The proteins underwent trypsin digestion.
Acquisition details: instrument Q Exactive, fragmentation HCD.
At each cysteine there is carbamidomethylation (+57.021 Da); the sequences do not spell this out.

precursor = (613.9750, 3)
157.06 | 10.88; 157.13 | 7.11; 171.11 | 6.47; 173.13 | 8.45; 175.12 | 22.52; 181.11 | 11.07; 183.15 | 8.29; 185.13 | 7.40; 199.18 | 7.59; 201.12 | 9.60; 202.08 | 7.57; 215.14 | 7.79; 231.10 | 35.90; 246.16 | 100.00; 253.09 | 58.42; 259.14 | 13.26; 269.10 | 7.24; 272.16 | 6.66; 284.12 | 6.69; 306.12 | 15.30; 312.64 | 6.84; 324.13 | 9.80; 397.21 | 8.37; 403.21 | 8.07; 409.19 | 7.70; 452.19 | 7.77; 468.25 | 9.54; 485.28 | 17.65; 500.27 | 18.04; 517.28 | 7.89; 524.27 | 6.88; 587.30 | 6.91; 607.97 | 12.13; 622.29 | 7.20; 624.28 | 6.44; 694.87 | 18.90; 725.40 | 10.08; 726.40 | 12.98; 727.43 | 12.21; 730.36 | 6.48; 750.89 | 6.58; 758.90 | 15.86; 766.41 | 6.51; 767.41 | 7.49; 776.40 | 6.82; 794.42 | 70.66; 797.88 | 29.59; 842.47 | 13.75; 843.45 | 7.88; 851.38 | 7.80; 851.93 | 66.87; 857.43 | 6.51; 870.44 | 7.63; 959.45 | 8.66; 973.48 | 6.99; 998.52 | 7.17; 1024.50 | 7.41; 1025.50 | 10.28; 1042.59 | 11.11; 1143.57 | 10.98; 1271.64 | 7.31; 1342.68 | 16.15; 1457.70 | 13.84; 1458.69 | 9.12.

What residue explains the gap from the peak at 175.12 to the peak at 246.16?
A residue mass of 71.04, that of alanine (A), matches the observed gap of 71.04.

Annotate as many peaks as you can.
y2 at 246.16 | y15²⁺ at 794.42 | y16²⁺ at 851.93 | b2 at 253.09 | b15²⁺ at 797.88 | y1 at 175.12 | y13²⁺ at 694.87 | y14²⁺ at 758.90 | b3-H2O at 306.12 | y4²⁺ at 259.14 | precursor-H2O³⁺ at 607.97 | b3 at 324.13 | int. LS at 201.12 | int. LS-CO at 173.13 | y4 at 517.28 | b4 at 452.19 | y8-NH3 at 870.44 | b10 at 1024.50 | int. AI at 185.13 | b6 at 622.29 | int. AI-CO at 157.13 | int. GL at 171.11

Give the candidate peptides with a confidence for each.
HDAQGLLSMAIADRDAR (secure, 99%)

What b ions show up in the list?
b2, b3, b4, b6, b10 and b15.

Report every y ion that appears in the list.
y1, y2, y4, y13, y14, y15 and y16.

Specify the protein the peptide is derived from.
peptidylprolyl isomerase (LOC104232120, A0A1U7WUE8, Nicotiana sylvestris), residues 102 to 118 (shared; other genes: 2).